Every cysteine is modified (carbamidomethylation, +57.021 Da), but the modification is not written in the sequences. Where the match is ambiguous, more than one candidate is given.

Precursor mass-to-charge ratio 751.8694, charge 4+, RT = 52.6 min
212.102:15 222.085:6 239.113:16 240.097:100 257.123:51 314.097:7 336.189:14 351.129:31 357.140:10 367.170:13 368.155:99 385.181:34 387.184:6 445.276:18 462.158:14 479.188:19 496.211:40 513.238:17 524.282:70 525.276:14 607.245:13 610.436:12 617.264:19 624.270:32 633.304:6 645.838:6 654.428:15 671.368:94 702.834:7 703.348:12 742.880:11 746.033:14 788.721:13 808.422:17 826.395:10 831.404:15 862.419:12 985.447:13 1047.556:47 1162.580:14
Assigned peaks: 445.276 is y4, 671.368 is y6, 336.189 is y6²⁺, 808.422 is y7, 1047.556 is y10, 524.282 is y10²⁺, 1162.580 is y11, 645.838 is y12²⁺, 742.880 is y14²⁺, 240.097 is b2, 368.155 is b3, 496.211 is b4, 624.270 is b5, 862.419 is y16-NH3²⁺, 222.085 is b2-H2O, 351.129 is b3-NH3, 479.188 is b4-NH3, 607.245 is b5-NH3, 212.102 is a2, 257.123 is internal QQ, 385.181 is internal QQQ, 513.238 is internal QQQQ
Peptide: [-17.0265]-QQQQQQQQQQQQGHKDPAAHPEGQLK, 0.90
Modifications: cyclisation to pyroglutamate on the N-terminus | Molecular formula: C124H194N44O44 | Theoretical neutral mass: 3003.4296 Da | Precursor mass error: +6.3 ppm | Intensity explained: 78% | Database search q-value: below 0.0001 | Taxon: Macaca mulatta | Precursor neutral mass: 3003.448 Da

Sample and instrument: The study's record names Macaca mulatta and Rattus norvegicus. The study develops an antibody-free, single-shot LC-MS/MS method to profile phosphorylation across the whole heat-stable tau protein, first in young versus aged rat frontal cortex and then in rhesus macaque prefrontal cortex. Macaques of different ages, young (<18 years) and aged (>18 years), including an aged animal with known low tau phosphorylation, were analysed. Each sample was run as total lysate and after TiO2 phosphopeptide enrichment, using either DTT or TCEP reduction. Conditions of this sample: material: dorsolateral prefrontal cortex; time: 19.5 years of age; age group: aged, low tau phosphorylation; extract: heat-stable fraction, TiO2 phosphopeptide enrichment. The protease here was trypsin. The mass spectrometer used for acquisition was Q Exactive.